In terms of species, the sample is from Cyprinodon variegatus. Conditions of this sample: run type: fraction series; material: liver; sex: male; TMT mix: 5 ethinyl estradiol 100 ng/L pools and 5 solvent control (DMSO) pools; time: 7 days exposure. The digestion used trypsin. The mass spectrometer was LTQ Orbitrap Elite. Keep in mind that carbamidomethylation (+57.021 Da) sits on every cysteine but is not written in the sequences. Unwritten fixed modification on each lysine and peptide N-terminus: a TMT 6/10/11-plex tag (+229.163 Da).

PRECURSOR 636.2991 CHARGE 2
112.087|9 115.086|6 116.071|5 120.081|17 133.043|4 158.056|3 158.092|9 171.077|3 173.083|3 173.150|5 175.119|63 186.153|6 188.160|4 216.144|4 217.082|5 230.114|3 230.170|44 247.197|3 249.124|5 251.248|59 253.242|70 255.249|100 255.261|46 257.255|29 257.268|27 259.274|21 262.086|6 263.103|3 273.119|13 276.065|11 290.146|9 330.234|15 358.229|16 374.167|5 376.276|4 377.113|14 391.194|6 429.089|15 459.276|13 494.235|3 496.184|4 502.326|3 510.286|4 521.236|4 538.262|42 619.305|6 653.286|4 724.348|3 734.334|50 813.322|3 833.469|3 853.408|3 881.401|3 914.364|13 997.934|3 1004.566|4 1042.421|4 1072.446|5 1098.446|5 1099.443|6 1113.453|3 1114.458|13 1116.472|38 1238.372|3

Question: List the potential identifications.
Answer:
#1 QTCDFTDR - secure

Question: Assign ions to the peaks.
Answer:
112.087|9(immonium R-NH3) 115.086|6(?) 116.071|5(?) 120.081|17(immonium F) 133.043|4(immonium C(cam)) 158.056|3(?) 158.092|9(y1-NH3) 171.077|3(?) 173.083|3(?) 173.150|5(?) 175.119|63(y1) 186.153|6(?) 188.160|4(?) 216.144|4(?) 217.082|5(?) 230.114|3(?) 230.170|44(tag ion) 247.197|3(?) 249.124|5(?) 251.248|59(?) 253.242|70(?) 255.249|100(?) 255.261|46(?) 257.255|29(?) 257.268|27(?) 259.274|21(?) 262.086|6(?) 263.103|3(?) 273.119|13(y2-NH3) 276.065|11(?) 290.146|9(y2) 330.234|15(a1) 358.229|16(b1) 374.167|5(y3-NH3) 376.276|4(?) 377.113|14(TCD internal) 391.194|6(y3) 429.089|15(?) 459.276|13(b2) 494.235|3(?) 496.184|4(?) 502.326|3(?) 510.286|4(?) 521.236|4(y4-NH3) 538.262|42(y4) 619.305|6(b3) 653.286|4(y5) 724.348|3(?) 734.334|50(b4) 813.322|3(y6) 833.469|3(?) 853.408|3(a5) 881.401|3(b5) 914.364|13(y7) 997.934|3(?) 1004.566|4(?) 1042.421|4(?) 1072.446|5(?) 1098.446|5(?) 1099.443|6(?) 1113.453|3(?) 1114.458|13(?) 1116.472|38(?) 1238.372|3(?)

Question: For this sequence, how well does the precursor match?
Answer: By calculation the m/z is 636.2980, which means an error of +1.7 ppm.

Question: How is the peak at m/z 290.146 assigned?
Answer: For m/z 290.146, the assignment is y2: the last 2 residues (DR), charge 1+.

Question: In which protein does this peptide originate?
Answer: Cathepsin F (A0A3Q2DEW6), residues 351 to 358 (other genes whose proteins hold it: 1).